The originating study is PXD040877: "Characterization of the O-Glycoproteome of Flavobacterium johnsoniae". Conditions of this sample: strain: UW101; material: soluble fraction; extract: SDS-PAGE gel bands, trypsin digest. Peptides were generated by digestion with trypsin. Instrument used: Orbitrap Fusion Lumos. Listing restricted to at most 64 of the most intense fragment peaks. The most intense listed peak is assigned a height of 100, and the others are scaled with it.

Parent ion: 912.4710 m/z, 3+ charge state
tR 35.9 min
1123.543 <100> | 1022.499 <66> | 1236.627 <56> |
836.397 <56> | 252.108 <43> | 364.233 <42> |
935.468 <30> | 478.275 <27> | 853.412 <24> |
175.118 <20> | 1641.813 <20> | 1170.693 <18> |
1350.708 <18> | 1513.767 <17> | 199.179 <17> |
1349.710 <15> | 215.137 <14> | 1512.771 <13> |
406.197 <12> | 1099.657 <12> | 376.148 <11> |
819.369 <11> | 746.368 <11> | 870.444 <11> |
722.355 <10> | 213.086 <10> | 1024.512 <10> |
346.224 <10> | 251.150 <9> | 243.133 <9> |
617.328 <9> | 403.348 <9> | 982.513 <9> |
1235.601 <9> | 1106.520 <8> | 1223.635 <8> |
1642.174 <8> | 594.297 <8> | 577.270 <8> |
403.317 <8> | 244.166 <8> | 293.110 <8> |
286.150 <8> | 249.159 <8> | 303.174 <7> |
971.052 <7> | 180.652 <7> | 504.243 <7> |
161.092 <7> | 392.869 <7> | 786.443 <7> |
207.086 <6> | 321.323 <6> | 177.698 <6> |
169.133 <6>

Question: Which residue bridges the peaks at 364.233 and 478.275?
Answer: The spacing comes out at 114.042. That corresponds to asparagine (N), residue mass 114.043.

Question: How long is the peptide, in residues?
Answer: 22 residues long.

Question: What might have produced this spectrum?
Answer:
#1 ILHNPDYKIEYLLTSVNQQYQR (almost certain)

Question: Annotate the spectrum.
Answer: 175.12 y1 | 199.18 a2 | 213.09 internal-PD | 215.14 internal-LT | 243.13 internal-IE | 251.15 internal-LH | 252.11 internal-HN | 286.15 y2-NH3 | 293.11 internal-EY | 303.17 y2 | 346.22 b3-H2O | 364.23 b3 | 376.15 internal-PDY | 406.20 internal-IEY | 478.28 b4 | 504.24 internal-PDYK | 577.27 y4-NH3 | 594.30 y4 | 617.33 internal-PDYKI | 722.36 y5 | 746.37 internal-PDYKIE | 819.37 y6-NH3 | 836.40 y6 | 853.41 b7 | 935.47 y7 | 1022.50 y8 | 1106.52 y9-NH3 | 1123.54 y9 | 1223.64 b10 | 1236.63 y10 | 1349.71 y11 | 1350.71 y11 M+1 | 1512.77 y12 | 1513.77 y12 M+1 | 1641.81 y13

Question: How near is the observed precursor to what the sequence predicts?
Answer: We calculate m/z 912.4766, so the error is -6.1 ppm.

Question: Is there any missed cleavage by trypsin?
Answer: 1 altogether: after K8.

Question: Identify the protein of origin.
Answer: ATP binding protein (Fjoh_2929, A5FFR4), residues 51 to 72.